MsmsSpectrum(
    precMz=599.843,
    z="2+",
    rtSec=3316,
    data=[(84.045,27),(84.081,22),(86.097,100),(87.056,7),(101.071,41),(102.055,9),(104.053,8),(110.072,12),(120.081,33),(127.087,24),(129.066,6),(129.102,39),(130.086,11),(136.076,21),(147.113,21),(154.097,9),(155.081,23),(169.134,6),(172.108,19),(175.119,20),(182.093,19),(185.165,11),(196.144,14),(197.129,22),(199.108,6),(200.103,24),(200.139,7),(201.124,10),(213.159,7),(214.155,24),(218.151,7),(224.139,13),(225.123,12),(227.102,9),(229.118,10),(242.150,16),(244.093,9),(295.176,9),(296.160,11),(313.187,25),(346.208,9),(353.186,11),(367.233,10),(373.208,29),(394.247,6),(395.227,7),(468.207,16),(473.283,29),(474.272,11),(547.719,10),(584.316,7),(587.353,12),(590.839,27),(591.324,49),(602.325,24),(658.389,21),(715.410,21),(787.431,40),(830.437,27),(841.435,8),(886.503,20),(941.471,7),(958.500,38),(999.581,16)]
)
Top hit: QALVEALQQAK (99%)
Monoisotopic mass: 1197.6717 Da | Explained intensity: 55% | Bonds covered: 9 of 10 | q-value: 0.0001 | Source protein: Uncharacterized protein (GL50803_00112112, A8BPL1) | Protein's organism: Giardia intestinalis | Measured neutral mass: 1197.671 Da
Fragment ions: y1 = 147.113, y2 = 218.151, y3 = 346.208, y4 = 474.272, y5 = 587.353, y6 = 658.389, y7 = 787.431, y8 = 886.503, y9 = 999.581, b2 = 200.103, b3 = 313.187, y1-H2O = 129.102, y1-NH3 = 130.086, y2-H2O = 200.139, y2-NH3 = 201.124, b2-H2O = 182.093, b3-H2O = 295.176, b3-NH3 = 296.160, b4-H2O = 394.247, b4-NH3 = 395.227, a1 = 101.071, a2 = 172.108, parent-H2O++ = 590.839, parent-NH3++ = 591.324, LV-CO internal = 185.165, LV internal = 213.159, VE internal = 229.118, immonium E-H2O = 84.045, immonium K-NH3 = 84.081, immonium L/I = 86.097, immonium E = 102.055
Probably mixed in: QLQDLEGQLR (2+), giving y1 = 175.119, b2 = 242.150, y4 = 473.283, y5 = 602.325, y6 = 715.410, y7 = 830.437, y8 = 958.500

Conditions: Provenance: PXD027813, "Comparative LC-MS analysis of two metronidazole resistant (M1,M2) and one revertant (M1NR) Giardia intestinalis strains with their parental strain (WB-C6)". The sample was sourced from Giardia lamblia ATCC 50803. Recorded for this sample: material: trophozoite cells; medium: TYI-S-33; strain: WB-C6; genotype: parental, metronidazole sensitive. Digestion of the proteins employed trypsin. Which instrument and fragmentation? Q Exactive Plus and HCD.